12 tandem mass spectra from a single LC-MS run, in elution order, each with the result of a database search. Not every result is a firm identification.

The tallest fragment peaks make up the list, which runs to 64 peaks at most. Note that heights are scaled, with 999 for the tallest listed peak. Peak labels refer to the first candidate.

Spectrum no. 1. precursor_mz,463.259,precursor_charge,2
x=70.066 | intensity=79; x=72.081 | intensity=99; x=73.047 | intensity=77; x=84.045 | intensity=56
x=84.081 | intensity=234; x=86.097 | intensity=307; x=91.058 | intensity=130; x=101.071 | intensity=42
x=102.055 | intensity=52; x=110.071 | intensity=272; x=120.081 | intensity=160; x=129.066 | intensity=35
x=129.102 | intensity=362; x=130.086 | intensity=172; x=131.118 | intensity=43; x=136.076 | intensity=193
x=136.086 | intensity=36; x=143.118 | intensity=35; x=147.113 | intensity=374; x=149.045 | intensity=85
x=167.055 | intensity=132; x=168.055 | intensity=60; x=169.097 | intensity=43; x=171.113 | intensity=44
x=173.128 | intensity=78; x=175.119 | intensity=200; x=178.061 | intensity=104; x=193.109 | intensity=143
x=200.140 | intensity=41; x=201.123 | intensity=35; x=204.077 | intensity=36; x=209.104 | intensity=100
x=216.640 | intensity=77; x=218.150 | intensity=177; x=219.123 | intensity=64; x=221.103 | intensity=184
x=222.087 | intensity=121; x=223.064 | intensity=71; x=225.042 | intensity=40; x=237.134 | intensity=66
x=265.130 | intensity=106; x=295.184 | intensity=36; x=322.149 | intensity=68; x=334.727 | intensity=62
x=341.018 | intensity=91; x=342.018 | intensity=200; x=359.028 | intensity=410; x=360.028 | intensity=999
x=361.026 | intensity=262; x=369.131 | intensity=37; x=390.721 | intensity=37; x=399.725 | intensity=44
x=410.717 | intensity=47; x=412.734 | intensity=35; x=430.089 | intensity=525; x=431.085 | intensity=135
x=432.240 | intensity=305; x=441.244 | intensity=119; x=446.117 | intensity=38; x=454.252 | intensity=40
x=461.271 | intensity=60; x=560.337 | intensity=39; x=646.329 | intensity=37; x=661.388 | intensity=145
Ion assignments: V immonium = 72.081, K-NH3 immonium = 84.081, H immonium = 110.071, y1-H2O = 129.102, y1-NH3 = 130.086, y1 = 147.113, y2-H2O = 200.140, y2-NH3 = 201.123, y2 = 218.150, a2 = 237.134, b2 = 265.130, y8-H2O(2+) = 390.721, y8(2+) = 399.725, parent-H2O(2+) = 454.252, y5 = 461.271, y6 = 560.337, y7 = 661.388
Top hit: (+26)-THTVGSVAK
Certainty: 85%
Next best: something else 15%
Share of listed intensity explained: 27%
Source protein: Villin-1 (Vil1, Q62468)

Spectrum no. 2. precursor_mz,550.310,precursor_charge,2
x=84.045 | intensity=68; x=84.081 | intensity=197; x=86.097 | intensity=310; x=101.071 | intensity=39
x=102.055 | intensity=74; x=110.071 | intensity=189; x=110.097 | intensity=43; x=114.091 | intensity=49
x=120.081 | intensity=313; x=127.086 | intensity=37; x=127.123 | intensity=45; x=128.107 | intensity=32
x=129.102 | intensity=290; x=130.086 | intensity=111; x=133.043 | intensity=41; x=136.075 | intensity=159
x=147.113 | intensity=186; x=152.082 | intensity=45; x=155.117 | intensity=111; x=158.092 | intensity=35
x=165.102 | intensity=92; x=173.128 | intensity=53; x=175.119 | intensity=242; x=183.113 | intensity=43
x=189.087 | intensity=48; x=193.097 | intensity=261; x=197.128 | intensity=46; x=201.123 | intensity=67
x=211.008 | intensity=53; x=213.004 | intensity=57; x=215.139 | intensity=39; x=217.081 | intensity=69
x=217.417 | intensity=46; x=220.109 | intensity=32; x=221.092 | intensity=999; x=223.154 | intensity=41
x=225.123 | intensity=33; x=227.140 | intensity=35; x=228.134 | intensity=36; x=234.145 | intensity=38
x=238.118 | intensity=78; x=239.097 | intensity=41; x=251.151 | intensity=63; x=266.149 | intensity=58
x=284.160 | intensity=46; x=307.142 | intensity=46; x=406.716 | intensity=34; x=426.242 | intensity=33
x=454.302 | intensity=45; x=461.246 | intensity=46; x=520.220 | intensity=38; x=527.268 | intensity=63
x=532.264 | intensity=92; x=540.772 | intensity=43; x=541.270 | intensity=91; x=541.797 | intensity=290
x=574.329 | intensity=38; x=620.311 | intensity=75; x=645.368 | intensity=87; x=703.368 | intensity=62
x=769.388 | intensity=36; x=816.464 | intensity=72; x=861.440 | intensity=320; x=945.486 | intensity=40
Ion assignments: E-H2O immonium = 84.045, K-NH3 immonium = 84.081, L/I immonium = 86.097, Q immonium = 101.071, E immonium = 102.055, a1 = 127.123, b1 = 155.117, y1-NH3 = 158.092, y1 = 175.119, b2-H2O = 266.149, b2 = 284.160, parent-NH3(2+) = 541.797, y6 = 703.368, y7 = 816.464, y8 = 945.486
Top hit: (+26)-KELSEIAQR
Certainty: 35%
Next best: something else 65%

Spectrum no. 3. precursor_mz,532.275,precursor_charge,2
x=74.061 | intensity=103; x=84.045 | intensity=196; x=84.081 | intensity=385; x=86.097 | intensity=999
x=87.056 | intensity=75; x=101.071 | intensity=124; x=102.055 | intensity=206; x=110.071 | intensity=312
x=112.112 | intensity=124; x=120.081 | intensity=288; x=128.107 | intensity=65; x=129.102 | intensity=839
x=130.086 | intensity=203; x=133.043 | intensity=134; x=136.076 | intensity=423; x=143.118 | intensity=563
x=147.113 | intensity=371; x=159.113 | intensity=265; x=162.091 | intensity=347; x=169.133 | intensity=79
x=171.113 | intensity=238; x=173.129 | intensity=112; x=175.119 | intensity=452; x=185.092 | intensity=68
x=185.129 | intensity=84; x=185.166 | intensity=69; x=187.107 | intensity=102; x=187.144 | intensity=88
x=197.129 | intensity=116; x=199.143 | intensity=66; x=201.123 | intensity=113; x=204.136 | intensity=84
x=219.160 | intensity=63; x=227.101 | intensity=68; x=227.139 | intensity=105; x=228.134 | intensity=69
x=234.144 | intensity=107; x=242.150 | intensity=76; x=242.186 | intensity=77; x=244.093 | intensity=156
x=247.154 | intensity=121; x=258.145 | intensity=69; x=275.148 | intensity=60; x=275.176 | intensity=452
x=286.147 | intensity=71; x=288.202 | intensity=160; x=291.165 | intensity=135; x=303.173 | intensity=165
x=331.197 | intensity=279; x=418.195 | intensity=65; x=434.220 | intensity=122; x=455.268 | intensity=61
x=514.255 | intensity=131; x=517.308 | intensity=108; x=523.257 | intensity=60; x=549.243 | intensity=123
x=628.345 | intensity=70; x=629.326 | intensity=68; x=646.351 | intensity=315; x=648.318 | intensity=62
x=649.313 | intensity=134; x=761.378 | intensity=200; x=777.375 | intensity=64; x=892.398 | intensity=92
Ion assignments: Q-NH3 immonium = 84.045, K-NH3 immonium = 84.081, L/I immonium = 86.097, Q immonium = 101.071, a1 = 112.112, y1-H2O = 129.102, y1-NH3 = 130.086, Y immonium = 136.076, y1 = 147.113, y2-NH3 = 187.107, y2 = 204.136, a2 = 275.176, y3 = 291.165, b2 = 303.173, b3 = 418.195, y6-H2O = 628.345, y6-NH3 = 629.326, y6 = 646.351, y7 = 761.378
Top hit: (+26)-IYDQVQSGK
Certainty: 85%
Next best: something else 15%
Share of listed intensity explained: 46%

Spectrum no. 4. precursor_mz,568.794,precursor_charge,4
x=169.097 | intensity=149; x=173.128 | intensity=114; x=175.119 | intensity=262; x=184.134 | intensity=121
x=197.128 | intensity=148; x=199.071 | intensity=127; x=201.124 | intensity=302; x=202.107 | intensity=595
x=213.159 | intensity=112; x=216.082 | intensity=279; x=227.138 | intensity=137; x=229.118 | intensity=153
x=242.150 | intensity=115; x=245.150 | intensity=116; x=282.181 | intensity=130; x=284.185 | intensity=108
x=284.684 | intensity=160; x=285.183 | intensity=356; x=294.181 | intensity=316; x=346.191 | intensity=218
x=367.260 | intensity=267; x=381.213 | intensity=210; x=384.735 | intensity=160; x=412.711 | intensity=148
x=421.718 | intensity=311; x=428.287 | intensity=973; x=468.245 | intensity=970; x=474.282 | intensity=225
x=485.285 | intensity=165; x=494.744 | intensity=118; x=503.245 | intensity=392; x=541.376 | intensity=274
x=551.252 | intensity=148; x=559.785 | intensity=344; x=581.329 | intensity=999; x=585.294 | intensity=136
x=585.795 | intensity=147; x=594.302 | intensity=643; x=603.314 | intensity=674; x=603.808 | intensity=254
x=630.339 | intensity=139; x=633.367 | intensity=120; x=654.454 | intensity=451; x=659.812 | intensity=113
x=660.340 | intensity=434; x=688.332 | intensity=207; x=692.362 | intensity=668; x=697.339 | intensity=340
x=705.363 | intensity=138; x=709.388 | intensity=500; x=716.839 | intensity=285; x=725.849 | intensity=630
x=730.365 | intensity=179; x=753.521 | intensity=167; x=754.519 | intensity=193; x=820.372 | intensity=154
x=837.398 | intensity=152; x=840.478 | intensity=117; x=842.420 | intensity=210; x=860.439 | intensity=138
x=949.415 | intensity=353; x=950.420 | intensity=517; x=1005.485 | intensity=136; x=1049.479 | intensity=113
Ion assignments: int(LS-CO) = 173.128, int(LS) = 201.124, int(QL) = 242.150, y2 = 294.181, y6-H2O(2+) = 346.191, y3 = 381.213, b7-H2O(2+) = 412.711, b7(2+) = 421.718, y4 = 468.245, b8(2+) = 503.245, b9(2+) = 559.785, y5 = 581.329, b10-H2O(2+) = 594.302, b10(2+) = 603.314, b11-H2O(2+) = 659.812, b18(3+) = 660.340, b6-NH3 = 688.332, y6-NH3 = 692.362, b12(2+) = 697.339, b6 = 705.363, y6 = 709.388, b13-H2O(2+) = 716.839, b13(2+) = 725.849, b7 = 842.420, b8 = 1005.485
Top hit: (ac)-LGHNQLHYLSMGGLQISSFK
Certainty: 30%
Next best: something else 70%

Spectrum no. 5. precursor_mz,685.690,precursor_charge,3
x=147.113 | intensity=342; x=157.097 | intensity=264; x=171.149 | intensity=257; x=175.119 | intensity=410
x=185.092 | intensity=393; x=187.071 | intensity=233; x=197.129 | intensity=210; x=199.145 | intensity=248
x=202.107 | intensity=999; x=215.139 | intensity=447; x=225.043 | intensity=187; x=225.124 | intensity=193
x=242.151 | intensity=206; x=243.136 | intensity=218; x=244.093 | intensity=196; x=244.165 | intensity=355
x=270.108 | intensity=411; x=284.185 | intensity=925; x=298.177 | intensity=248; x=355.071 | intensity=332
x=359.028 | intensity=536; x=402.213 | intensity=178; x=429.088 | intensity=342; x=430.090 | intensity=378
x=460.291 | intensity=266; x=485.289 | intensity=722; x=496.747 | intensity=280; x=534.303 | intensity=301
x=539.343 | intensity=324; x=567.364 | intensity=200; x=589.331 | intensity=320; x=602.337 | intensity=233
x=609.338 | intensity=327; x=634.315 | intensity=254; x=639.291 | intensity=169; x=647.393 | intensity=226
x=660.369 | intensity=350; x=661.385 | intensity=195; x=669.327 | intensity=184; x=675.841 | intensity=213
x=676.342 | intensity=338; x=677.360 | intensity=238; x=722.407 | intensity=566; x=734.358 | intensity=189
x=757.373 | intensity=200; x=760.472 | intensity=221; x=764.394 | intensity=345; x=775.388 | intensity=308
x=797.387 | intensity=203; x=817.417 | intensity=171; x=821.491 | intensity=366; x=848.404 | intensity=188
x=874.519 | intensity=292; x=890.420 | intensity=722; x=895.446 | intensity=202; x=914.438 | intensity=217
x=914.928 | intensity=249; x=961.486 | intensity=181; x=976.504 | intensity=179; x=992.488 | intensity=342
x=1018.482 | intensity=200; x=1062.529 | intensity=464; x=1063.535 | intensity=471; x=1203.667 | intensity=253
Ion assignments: a2 = 157.097, y1 = 175.119, b2 = 185.092, b3 = 298.177, y4 = 460.291, b5 = 534.303, y5 = 589.331, y11-H2O(2+) = 639.291, b6 = 647.393, y6 = 660.369, b7 = 760.472, y7 = 775.388, b8 = 874.519, y8 = 890.420, y9 = 1018.482
Top hit: (+26)-SAIVHLINYQDDAELATR
Certainty: 80%
Next best: something else 20%

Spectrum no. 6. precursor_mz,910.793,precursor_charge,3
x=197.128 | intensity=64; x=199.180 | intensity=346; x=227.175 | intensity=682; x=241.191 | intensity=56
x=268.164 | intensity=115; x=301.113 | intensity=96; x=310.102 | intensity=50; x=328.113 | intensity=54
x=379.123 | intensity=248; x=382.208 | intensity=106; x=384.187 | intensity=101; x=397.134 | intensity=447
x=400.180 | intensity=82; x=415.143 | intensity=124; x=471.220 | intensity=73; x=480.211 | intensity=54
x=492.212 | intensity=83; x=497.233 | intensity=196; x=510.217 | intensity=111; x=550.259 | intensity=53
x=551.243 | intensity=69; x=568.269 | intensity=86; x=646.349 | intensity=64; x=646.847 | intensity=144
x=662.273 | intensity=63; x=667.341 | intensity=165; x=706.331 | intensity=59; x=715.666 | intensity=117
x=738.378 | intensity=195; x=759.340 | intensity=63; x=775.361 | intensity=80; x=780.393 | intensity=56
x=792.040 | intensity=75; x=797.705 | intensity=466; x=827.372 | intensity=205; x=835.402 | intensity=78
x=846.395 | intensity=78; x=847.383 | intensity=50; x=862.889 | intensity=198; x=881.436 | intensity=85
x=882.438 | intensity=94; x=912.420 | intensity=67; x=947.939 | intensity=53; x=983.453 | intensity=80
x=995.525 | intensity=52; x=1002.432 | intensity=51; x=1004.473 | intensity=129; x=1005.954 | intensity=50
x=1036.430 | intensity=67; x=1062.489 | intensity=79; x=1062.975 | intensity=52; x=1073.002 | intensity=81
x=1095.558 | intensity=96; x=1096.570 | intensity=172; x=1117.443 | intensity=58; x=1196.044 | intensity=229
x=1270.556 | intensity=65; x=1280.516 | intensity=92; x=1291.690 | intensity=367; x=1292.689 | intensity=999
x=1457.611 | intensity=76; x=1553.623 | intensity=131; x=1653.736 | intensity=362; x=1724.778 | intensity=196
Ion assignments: a2 = 199.180, b2 = 227.175, int(IPG) = 268.164, int(NDA) = 301.113, int(PGIN) = 382.208, y3 = 384.187, int(GIND) = 400.180, int(PGIND) = 497.233, int(PGINDA) = 568.269, y5 = 662.273, y6 = 775.361, y22(3+) = 797.705, y14(2+) = 827.372, y23(3+) = 835.402, y7 = 846.395, y15(2+) = 862.889, y16(2+) = 912.420, y17(2+) = 947.939, y8 = 983.453, y19(2+) = 1062.489, y22(2+) = 1196.044, y12 = 1457.611, y14 = 1653.736, y15 = 1724.778
Top hit: ILIPGINDAVAPVTDEEHALYDHID
Certainty: 99%
Share of listed intensity explained: 45%
Source protein: Cytosolic non-specific dipeptidase (Cndp2, Q9D1A2)

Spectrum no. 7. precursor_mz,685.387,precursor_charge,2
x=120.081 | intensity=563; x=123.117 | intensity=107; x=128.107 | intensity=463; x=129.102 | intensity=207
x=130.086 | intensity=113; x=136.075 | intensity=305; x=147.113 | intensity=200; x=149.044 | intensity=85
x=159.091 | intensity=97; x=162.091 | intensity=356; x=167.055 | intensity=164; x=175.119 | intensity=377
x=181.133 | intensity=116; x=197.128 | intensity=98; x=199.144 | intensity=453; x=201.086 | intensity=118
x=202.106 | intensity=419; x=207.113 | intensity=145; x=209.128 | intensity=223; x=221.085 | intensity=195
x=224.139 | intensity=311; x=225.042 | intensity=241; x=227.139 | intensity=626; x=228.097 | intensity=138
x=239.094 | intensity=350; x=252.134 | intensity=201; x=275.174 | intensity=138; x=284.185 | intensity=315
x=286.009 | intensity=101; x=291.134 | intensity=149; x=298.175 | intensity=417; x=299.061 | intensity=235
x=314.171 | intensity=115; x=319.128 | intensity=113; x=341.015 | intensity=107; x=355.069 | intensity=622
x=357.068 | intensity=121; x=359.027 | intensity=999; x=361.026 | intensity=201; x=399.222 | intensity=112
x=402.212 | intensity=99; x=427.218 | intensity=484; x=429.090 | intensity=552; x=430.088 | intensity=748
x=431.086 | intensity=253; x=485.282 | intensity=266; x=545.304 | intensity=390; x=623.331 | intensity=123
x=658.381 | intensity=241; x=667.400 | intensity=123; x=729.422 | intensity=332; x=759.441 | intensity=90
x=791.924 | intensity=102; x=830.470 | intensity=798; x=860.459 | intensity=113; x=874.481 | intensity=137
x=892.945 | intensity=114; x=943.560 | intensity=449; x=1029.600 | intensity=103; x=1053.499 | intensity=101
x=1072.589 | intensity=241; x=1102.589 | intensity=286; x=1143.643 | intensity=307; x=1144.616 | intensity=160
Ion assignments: a1 = 128.107, y1 = 175.119, a2 = 199.144, b2-H2O = 209.128, b2 = 227.139, b3 = 298.175, int(AEL) = 314.171, a4 = 399.222, b4 = 427.218, y5 = 545.304, b6-H2O = 623.331, y6 = 658.381, y7 = 729.422, y8 = 830.470, y9 = 943.560, y10 = 1072.589, y11 = 1143.643
Top hit: (ac)-LAAELTALGALER
Certainty: 85%
Next best: something else 15%
Share of listed intensity explained: 36%
Source protein: Family with sequence similarity 98, member C (Fam98c, E9PYD1)

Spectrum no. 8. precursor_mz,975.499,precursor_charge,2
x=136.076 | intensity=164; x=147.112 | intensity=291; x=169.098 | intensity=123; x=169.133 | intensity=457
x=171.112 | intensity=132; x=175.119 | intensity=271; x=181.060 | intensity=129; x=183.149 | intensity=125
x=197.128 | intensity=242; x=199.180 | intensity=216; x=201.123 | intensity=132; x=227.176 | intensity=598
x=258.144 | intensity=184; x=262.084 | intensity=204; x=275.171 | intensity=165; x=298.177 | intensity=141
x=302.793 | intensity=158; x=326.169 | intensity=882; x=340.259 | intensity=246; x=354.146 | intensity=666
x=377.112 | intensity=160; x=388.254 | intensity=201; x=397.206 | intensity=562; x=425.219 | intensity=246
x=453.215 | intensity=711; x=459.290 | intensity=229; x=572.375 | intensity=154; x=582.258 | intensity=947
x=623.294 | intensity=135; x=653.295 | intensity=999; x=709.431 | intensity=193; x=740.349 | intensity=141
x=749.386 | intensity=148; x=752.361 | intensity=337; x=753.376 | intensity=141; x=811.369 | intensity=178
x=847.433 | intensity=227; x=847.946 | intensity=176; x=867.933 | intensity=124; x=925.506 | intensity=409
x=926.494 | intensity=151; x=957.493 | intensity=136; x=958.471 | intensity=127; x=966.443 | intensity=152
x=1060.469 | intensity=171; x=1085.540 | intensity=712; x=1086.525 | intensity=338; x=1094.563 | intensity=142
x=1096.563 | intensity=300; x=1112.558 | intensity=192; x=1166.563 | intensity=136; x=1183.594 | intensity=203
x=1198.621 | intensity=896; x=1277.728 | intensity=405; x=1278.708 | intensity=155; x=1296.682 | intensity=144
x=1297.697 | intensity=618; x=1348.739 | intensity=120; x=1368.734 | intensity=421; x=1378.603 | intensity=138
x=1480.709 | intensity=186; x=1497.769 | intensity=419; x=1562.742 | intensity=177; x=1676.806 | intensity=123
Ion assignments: y1 = 147.112, int(PV-CO) = 169.133, int(AV) = 171.112, int(PV) = 197.128, y2-NH3 = 258.144, y2 = 275.171, int(PVE) = 326.169, b3 = 354.146, int(C(cam)SE) = 377.112, y3 = 388.254, int(PVEA) = 397.206, a4 = 425.219, b4 = 453.215, y4 = 459.290, y5 = 572.375, b5 = 582.258, b6 = 653.295, y6 = 709.431, y13(2+) = 749.386, b7 = 752.361, b8-H2O = 847.433, y8 = 925.506, y9 = 1085.540, y10 = 1198.621, y11 = 1297.697, y12 = 1368.734, b12 = 1378.603, y13 = 1497.769, b14 = 1562.742
Top hit: C(pyrocam)LPVEAVLC(cam)SEHLALQK
Certainty: 70%
Next best: something else 30%

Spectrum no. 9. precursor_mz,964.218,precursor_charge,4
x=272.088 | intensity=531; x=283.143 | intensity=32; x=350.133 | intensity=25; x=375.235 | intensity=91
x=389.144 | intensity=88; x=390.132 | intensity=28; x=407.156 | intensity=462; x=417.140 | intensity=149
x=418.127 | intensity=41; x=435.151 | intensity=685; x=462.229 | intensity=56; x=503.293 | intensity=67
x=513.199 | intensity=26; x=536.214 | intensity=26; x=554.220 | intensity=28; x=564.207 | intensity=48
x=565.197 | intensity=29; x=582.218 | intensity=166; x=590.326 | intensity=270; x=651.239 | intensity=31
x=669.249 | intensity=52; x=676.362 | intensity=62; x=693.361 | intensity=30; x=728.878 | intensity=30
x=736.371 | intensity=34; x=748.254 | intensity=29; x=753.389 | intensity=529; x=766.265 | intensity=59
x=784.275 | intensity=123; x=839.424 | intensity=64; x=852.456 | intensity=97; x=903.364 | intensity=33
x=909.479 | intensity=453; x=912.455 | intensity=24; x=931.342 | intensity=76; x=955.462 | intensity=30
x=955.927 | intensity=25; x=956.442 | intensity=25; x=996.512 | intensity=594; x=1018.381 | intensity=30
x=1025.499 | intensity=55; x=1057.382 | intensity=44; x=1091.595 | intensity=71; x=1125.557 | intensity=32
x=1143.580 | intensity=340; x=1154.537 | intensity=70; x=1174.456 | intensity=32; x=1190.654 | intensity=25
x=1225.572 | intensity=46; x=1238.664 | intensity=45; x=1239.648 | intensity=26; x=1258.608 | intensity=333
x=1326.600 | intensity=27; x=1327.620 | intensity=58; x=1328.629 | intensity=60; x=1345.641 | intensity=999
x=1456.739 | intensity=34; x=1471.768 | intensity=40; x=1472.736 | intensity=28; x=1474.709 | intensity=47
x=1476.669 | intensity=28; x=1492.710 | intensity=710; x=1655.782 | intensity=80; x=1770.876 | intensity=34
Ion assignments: -
Top hit: unidentified

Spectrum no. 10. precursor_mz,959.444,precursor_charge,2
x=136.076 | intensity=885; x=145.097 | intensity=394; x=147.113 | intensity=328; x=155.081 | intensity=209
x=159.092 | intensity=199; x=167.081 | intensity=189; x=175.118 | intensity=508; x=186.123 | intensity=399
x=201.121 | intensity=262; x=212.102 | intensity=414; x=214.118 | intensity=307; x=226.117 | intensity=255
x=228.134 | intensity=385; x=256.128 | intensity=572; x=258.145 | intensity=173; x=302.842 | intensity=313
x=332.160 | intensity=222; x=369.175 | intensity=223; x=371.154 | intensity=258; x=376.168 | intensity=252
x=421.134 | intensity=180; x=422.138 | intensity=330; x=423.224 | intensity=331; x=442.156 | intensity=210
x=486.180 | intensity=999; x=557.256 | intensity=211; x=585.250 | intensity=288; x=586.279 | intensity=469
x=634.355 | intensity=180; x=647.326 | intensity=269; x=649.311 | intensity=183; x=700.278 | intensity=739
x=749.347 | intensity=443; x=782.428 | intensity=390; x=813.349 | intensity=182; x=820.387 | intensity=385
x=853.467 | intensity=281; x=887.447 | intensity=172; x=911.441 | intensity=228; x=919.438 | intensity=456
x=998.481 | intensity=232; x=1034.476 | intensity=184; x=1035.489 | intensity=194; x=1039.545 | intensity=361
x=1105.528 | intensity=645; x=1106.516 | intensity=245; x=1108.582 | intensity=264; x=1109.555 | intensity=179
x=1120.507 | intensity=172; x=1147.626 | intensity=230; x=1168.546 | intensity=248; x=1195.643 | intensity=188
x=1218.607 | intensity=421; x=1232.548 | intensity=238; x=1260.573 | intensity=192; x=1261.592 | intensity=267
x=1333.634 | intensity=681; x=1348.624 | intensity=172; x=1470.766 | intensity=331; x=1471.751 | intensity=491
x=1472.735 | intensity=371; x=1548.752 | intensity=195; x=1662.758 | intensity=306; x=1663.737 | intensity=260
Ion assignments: Y immonium = 136.076, y1 = 147.113, a2 = 228.134, b2 = 256.128, y2-H2O = 258.145, b3 = 371.154, y3 = 423.224, b4 = 486.180, a5 = 557.256, b5 = 585.250, y4 = 586.279, b6 = 700.278, y5 = 749.347, b7 = 813.349, y6 = 820.387, y7 = 919.438, y8 = 1034.476, y9 = 1105.528, y10 = 1218.607, y11 = 1333.634, y14 = 1662.758
Top hit: (+26)-TQDDVDIADVAYYFEK
Certainty: 85%
Next best: something else 15%
Share of listed intensity explained: 45%

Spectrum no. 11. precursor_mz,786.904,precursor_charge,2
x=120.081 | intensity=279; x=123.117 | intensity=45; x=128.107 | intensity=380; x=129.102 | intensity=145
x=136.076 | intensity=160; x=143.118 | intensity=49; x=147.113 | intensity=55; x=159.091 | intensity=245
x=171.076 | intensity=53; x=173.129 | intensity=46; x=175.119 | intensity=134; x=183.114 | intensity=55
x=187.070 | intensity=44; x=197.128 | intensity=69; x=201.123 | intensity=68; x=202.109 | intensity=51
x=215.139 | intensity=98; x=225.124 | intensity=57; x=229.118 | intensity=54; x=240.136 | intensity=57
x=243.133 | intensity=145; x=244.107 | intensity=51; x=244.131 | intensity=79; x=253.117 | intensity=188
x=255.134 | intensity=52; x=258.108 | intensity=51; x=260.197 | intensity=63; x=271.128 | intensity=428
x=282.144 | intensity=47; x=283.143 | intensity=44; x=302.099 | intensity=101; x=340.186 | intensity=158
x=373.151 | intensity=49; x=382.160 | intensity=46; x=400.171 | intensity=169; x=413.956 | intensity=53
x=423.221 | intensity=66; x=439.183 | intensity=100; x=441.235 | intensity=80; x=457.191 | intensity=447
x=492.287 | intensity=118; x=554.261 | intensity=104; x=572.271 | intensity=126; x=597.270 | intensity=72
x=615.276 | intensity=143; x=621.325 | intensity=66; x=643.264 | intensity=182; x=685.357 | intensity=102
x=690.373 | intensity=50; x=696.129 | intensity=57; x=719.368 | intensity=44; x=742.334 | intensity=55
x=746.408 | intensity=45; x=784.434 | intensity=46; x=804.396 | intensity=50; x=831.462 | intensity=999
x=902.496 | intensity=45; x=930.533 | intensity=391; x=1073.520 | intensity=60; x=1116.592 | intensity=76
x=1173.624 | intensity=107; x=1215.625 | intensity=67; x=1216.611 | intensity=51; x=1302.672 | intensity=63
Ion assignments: a1 = 128.107, y1-H2O = 129.102, y1 = 147.113, W immonium = 159.091, int(EG) = 187.070, int(VP) = 197.128, a2 = 243.133, int(GW) = 244.107, b2-H2O = 253.117, y2 = 260.197, b2 = 271.128, int(DEG) = 302.099, int(PLE) = 340.186, int(EGW) = 373.151, b3-H2O = 382.160, b3 = 400.171, b4-H2O = 439.183, int(PLET) = 441.235, b4 = 457.191, y4 = 492.287, int(PLETM) = 572.271, a5 = 615.276, y5 = 621.325, b5 = 643.264, int(PLETMI) = 685.357, b6 = 742.334, y7 = 831.462, y8 = 930.533, y10 = 1173.624, y11 = 1302.672
Top hit: (ac)-LDEGWVPLETMIK
Certainty: 80%
Next best: something else 20%

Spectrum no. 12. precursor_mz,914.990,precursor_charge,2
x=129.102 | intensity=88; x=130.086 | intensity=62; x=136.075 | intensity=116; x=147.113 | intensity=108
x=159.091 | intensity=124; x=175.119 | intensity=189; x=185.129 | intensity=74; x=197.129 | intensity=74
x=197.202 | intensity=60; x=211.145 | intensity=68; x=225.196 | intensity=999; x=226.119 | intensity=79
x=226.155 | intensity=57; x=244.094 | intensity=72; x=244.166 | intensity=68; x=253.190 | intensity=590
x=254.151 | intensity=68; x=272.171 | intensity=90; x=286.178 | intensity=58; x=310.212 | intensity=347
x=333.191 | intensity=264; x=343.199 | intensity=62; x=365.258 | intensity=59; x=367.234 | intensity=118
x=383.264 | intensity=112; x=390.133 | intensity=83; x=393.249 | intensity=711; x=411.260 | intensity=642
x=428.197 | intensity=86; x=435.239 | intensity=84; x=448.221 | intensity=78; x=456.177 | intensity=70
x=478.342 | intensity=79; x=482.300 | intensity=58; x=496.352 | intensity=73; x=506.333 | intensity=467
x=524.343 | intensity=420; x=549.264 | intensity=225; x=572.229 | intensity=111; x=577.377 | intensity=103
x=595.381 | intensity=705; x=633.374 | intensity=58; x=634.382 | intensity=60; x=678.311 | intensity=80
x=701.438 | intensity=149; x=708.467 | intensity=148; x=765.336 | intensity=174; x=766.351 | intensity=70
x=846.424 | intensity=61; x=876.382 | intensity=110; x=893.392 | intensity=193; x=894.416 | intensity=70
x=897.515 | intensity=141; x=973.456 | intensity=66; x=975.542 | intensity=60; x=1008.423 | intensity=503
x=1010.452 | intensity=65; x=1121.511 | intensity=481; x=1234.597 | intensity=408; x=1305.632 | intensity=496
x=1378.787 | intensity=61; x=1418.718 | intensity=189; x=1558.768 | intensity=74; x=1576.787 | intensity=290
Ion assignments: y1-H2O = 129.102, y1-NH3 = 130.086, y1 = 147.113, W immonium = 159.091, int(LA) = 185.129, a2 = 225.196, int(DQ) = 244.094, b2 = 253.190, int(TLA) = 286.178, b3 = 310.212, y2 = 333.191, int(GTLA) = 343.199, a4 = 383.264, b4-H2O = 393.249, b4 = 411.260, y3 = 448.221, a5 = 496.352, b5-H2O = 506.333, b5 = 524.343, y4 = 549.264, b6-H2O = 577.377, b6 = 595.381, y5 = 678.311, b7 = 708.467, y6 = 765.336, y7-NH3 = 876.382, y7 = 893.392, y8 = 1008.423, y9 = 1121.511, y10 = 1234.597, y11 = 1305.632, y12 = 1418.718, y14-H2O = 1558.768, y14 = 1576.787
Top hit: (+26)-ILGTLALIDQSETDWK
Certainty: 85%
Next best: something else 15%
Share of listed intensity explained: 79%
Source protein: Inorganic pyrophosphatase 2, mitochondrial (Ppa2, Q91VM9)

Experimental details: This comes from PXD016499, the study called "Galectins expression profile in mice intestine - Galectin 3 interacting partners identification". In terms of species, the sample is from Mus musculus. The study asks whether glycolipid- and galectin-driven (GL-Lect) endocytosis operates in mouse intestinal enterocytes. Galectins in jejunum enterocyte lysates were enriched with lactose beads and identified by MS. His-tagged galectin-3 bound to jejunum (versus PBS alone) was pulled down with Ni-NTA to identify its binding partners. Digest: trypsin. The data were collected using HCD fragmentation.